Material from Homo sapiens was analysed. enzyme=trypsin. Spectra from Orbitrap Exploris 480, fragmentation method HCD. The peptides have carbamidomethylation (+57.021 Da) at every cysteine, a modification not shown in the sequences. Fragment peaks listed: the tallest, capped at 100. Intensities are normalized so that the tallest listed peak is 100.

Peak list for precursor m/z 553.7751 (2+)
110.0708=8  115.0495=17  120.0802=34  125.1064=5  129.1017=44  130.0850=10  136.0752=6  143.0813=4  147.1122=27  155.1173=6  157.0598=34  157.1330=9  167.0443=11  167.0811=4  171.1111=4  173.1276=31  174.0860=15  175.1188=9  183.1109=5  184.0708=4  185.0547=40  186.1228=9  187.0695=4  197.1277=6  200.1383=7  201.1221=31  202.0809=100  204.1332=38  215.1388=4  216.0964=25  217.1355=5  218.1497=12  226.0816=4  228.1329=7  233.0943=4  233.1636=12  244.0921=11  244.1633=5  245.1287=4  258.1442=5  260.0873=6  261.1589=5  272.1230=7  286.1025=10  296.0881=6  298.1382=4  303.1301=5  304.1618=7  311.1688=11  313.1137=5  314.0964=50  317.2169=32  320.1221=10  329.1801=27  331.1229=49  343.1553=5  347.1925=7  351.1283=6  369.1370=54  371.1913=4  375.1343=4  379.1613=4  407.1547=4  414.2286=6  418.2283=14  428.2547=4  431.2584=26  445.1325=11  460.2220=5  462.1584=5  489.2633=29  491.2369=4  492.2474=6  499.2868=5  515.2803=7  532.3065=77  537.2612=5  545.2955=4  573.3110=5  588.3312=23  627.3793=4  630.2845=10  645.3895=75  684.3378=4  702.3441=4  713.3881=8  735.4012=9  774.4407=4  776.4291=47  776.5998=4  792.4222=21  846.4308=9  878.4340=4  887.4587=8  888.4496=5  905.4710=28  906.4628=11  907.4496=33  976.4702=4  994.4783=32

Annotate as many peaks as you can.
147.1122 [y1], 204.1332 [y2], 317.2169 [y3], 431.2584 [y4], 532.3065 [y5], 645.3895 [y6], 776.4291 [y7], 905.4710 [y8], 202.0809 [b2], 331.1229 [b3], 462.1584 [b4], 129.1017 [y1-18], 130.0850 [y1-17], 186.1228 [y2-18], 414.2286 [y4-17], 515.2803 [y5-17], 258.1442 [y5-17^2], 627.3793 [y6-18], 887.4587 [y8-18], 888.4496 [y8-17], 184.0708 [b2-18], 185.0547 [b2-17], 313.1137 [b3-18], 314.0964 [b3-17], 445.1325 [b4-17], 174.0860 [a2], 303.1301 [a3], 171.1111 [internal LG], 197.1277 [internal IT-18], 200.1383 [internal NL-28], 215.1388 [internal IT], 216.0964 [internal TN], 217.1355 [internal MI-28], 226.0816 [internal NE-18], 228.1329 [internal NL], 244.0921 [internal NE], 245.1287 [internal MI], 311.1688 [internal ITN-18], 329.1801 [internal ITN], 375.1343 [internal NEM], 460.2220 [internal MITN]

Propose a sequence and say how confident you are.
SNEMITNLGK
Conf.: 99%

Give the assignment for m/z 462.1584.
The annotation at m/z 462.1584 is b4, which stands for the first 4 residues (SNEM), charge 1+.